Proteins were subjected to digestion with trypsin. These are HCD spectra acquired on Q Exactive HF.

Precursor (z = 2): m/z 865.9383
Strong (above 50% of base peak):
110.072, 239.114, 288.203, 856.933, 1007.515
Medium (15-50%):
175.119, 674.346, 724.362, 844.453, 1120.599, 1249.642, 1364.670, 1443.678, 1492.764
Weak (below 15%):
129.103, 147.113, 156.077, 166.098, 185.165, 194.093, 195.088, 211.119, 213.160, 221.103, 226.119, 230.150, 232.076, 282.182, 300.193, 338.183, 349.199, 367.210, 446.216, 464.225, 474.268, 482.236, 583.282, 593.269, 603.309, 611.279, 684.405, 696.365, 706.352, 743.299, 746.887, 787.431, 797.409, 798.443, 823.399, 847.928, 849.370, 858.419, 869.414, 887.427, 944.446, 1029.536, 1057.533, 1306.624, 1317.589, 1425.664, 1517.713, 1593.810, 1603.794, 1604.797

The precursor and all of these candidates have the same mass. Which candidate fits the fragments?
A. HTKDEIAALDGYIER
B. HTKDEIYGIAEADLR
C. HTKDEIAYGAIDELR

Answer: B

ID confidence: 99%
What each peak is:
110.072 → Imm-H
175.119 → y1
211.119 → a2
221.103 → b2-H2O
230.150 → internal-TK
239.114 → b2
288.203 → y2
349.199 → b3-H2O
367.210 → b3
464.225 → b4-H2O
474.268 → y4
482.236 → b4
583.282 → a5
593.269 → b5-H2O
603.309 → y5
611.279 → b5
674.346 → y6
696.365 → a6
706.352 → b6-H2O
724.362 → b6
746.887 → y13 2+
787.431 → y7
797.409 → y14 2+
844.453 → y8
856.933 → prec-H2O 2+
869.414 → b7-H2O
887.427 → b7
944.446 → b8
1007.515 → y9
1029.536 → a9
1057.533 → b9
1120.599 → y10
1249.642 → y11
1364.670 → y12
1425.664 → b13-H2O
1443.678 → b13
1492.764 → y13
1593.810 → y14